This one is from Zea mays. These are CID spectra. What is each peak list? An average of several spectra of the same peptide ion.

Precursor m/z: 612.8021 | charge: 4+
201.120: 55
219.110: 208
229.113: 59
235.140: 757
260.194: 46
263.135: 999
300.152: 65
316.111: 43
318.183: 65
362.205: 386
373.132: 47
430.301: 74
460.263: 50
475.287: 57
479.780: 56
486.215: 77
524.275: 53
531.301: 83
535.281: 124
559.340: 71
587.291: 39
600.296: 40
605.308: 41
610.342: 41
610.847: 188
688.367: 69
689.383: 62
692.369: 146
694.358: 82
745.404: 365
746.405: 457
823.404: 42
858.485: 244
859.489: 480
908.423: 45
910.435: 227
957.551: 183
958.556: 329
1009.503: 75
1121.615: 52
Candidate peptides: {"DIVYMENAEPINGEHPEILHK": "low"}
Annotated peaks: 201.120 [a2], 229.113 [b2], 587.291 [y10 2+], 692.369 [y12 2+]